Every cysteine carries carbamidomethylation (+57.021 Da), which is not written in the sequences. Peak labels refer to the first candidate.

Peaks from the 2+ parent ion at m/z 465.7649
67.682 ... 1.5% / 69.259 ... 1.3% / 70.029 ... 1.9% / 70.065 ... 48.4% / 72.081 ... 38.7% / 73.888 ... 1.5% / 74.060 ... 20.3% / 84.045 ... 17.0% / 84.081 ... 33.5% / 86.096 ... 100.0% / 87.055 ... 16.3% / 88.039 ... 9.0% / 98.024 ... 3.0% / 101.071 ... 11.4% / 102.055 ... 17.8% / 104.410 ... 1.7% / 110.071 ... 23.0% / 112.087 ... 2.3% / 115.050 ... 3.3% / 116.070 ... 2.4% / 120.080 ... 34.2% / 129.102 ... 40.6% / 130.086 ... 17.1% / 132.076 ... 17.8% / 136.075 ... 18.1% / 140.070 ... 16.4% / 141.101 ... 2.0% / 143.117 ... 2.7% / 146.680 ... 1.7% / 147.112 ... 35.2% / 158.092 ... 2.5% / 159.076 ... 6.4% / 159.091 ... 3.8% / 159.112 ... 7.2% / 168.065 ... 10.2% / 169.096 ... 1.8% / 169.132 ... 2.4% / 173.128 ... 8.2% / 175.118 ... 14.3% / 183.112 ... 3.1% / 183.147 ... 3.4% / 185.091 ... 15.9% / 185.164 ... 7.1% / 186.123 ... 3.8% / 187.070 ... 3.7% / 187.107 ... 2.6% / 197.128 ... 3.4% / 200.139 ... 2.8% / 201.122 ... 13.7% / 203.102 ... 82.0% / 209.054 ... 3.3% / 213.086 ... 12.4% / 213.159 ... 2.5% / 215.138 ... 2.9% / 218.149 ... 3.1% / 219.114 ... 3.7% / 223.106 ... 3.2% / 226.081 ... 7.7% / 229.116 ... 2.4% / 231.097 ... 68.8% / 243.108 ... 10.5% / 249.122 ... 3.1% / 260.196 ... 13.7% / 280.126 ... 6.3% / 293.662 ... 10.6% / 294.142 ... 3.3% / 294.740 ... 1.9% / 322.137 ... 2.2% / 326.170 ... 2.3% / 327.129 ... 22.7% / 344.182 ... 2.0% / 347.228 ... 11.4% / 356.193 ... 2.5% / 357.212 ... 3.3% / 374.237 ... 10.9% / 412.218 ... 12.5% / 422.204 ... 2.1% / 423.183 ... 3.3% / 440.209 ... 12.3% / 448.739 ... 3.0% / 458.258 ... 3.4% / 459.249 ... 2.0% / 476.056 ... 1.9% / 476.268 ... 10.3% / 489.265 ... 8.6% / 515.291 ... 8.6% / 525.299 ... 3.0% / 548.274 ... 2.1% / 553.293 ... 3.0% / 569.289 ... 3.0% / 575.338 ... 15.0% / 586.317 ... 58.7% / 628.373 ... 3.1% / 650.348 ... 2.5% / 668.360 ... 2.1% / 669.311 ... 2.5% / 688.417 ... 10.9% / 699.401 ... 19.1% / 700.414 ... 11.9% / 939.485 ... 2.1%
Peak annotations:
immonium V 72.081
immonium E-H2O 84.045
immonium K-NH3 84.081
immonium L/I 86.096
a1+ 87.055
immonium Q 101.071
immonium E 102.055
y1-H2O+ 129.102
y1-NH3+ 130.086
y1+ 147.112
b2-NH3+ 226.081
b2+ 243.108
y2+ 260.196
y3+ 347.228
b3+ 356.193
y4-H2O+ 458.258
y4+ 476.268
y5+ 575.338
y6+ 688.417
Matches:
  NQLVESLK, 99%
Modifications: none
Theoretical neutral mass: 929.5182 Da
Matched intensity: 36%
Backbone bonds with an ion: 6 of 7
Measured neutral mass: 929.515 Da
Residues the ladder does not order: N1-Q2

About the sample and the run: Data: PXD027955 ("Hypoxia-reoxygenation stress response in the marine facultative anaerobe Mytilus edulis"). Source species: Mytilus edulis. Sample details: material: digestive gland mitochondria; extract: phosphoprotein enrichment; treatment: hypoxia-reoxygenation (10 min anoxia, 15 min reoxygenation). Protease for the digest: trypsin. The instrument in this experiment was Q Exactive.